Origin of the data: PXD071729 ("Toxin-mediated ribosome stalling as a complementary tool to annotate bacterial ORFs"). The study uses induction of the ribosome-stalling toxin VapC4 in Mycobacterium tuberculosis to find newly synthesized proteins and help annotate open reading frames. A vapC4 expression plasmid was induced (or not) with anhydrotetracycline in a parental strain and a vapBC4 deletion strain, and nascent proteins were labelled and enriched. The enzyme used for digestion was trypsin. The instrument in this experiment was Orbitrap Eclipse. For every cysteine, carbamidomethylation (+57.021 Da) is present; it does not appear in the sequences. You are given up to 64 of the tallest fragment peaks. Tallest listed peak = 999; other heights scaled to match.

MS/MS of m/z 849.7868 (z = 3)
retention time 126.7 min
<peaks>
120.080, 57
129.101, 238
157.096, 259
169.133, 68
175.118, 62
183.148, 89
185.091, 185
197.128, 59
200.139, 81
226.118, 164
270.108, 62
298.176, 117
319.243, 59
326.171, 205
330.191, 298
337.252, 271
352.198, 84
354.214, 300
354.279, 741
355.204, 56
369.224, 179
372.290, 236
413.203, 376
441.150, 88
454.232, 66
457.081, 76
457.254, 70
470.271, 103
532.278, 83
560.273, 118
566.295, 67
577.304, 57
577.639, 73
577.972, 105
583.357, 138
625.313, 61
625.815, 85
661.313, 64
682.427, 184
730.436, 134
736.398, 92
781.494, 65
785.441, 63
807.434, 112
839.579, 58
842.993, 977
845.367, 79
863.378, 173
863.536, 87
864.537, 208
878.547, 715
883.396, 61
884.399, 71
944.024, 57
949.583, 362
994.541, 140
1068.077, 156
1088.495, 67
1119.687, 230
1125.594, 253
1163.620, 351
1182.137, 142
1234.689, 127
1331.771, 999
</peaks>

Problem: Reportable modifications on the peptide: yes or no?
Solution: Nope.

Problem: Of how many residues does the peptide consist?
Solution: 25 residues.

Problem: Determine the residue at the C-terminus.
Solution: Arginine, R.

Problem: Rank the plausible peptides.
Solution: SPLDFTSDPGAKPDGIAPVVLTPPR
Confidence: very strong
Next best: none close

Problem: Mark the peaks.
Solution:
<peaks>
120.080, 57 [imm. F]
129.101, 238 [n/a]
157.096, 259 [a2]
169.133, 68 [PV-CO internal]
175.118, 62 [y1]
183.148, 89 [n/a]
185.091, 185 [b2]
197.128, 59 [PV internal]
200.139, 81 [AK internal]
226.118, 164 [PGA internal]
270.108, 62 [DPG internal]
298.176, 117 [b3]
319.243, 59 [n/a]
326.171, 205 [PLD internal]
330.191, 298 [n/a]
337.252, 271 [n/a]
352.198, 84 [y3-NH3]
354.214, 300 [PGAK internal]
354.279, 741 [n/a]
355.204, 56 [n/a]
369.224, 179 [y3]
372.290, 236 [n/a]
413.203, 376 [b4]
441.150, 88 [n/a]
454.232, 66 [PDGIA internal]
457.081, 76 [n/a]
457.254, 70 [n/a]
470.271, 103 [y4]
532.278, 83 [a5]
560.273, 118 [b5]
566.295, 67 [PGAKPD internal]
577.304, 57 [n/a]
577.639, 73 [n/a]
577.972, 105 [n/a]
583.357, 138 [y5]
625.313, 61 [n/a]
625.815, 85 [n/a]
661.313, 64 [b6]
682.427, 184 [y6]
730.436, 134 [y14++]
736.398, 92 [n/a]
781.494, 65 [y7]
785.441, 63 [n/a]
807.434, 112 [n/a]
839.579, 58 [n/a]
842.993, 977 [y17++]
845.367, 79 [b8-H2O]
863.378, 173 [b8]
863.536, 87 [n/a]
864.537, 208 [n/a]
878.547, 715 [y8]
883.396, 61 [n/a]
884.399, 71 [n/a]
944.024, 57 [y19++]
949.583, 362 [y9]
994.541, 140 [y20++]
1068.077, 156 [y21++]
1088.495, 67 [b11]
1119.687, 230 [y11]
1125.594, 253 [y22++]
1163.620, 351 [n/a]
1182.137, 142 [y23++]
1234.689, 127 [n/a]
1331.771, 999 [y13]
</peaks>

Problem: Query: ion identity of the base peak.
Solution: What appears at m/z 1331.771 is y13, namely the last 13 residues (PDGIAPVVLTPPR), charge 1+.

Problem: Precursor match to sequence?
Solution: Theory gives m/z 849.7866; the error is then +0.2 ppm.

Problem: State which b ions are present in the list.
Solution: b2, b3, b4, b5, b6, b8 and b11.

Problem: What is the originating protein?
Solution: Uncharacterized protein Rv0048c (Rv0048c, P9WM87), residues 116 to 140.